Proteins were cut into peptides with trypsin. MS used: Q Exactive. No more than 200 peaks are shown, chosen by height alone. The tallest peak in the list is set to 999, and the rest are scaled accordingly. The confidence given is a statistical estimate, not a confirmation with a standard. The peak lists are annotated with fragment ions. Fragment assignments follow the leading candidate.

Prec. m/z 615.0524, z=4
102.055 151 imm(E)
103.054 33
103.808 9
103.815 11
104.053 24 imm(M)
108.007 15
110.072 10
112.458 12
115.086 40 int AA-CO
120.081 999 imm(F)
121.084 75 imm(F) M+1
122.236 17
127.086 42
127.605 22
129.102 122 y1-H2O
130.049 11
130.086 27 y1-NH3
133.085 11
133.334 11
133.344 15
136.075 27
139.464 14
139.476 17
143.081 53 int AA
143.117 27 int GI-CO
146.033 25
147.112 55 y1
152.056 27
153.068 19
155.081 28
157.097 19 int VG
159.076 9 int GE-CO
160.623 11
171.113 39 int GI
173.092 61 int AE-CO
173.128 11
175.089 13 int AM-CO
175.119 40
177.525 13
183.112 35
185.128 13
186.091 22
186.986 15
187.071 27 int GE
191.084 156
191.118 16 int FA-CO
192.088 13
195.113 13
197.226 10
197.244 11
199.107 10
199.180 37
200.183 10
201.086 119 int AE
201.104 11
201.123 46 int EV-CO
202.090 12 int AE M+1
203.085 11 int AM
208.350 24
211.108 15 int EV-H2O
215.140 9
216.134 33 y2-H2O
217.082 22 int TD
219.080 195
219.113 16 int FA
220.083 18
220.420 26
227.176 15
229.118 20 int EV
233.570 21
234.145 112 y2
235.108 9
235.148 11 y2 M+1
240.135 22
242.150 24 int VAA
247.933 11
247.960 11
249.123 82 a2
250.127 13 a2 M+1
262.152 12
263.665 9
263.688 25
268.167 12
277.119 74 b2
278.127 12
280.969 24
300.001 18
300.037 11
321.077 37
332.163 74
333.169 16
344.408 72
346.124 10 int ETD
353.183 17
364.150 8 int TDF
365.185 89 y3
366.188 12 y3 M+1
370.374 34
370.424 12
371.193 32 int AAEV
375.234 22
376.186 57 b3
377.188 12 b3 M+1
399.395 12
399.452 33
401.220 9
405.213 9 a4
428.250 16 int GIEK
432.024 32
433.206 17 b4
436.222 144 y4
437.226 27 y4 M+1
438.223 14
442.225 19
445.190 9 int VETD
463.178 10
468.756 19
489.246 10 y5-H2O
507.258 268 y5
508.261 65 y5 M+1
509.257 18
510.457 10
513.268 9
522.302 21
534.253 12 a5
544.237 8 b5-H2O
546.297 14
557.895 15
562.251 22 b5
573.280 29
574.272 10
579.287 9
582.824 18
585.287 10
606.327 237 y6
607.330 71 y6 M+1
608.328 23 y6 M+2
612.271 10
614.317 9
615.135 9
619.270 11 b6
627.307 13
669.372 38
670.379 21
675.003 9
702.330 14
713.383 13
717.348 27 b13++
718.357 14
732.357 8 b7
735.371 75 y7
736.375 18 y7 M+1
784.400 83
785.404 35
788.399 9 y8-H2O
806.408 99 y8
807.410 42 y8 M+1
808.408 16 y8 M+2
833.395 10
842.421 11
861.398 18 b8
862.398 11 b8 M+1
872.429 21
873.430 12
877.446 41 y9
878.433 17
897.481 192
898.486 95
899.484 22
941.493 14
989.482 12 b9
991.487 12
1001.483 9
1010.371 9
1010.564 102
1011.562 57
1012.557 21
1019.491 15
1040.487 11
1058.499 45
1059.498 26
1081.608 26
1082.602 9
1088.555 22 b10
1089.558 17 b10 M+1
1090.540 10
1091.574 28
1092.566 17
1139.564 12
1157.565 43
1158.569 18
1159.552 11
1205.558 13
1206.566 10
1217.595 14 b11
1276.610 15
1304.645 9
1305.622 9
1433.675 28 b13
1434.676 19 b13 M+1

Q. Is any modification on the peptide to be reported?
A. Negative.

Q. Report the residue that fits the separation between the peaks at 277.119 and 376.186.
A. Subtraction gives 99.067, which matches the residue mass of valine (V) (99.068).

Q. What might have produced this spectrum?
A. FEVGEGIEKVETDFAAEVAAMSK
Estimated confidence: very high, 99%
Probably mixed in: M[Oxidation]ALLDFFLSR [z=2] - y1 175.119, b2 219.080, y2 262.152, b3 332.163, y3 375.234, y4 522.302, y5 669.372, y6 784.400, y7 897.481, y8 1010.564, y9 1081.608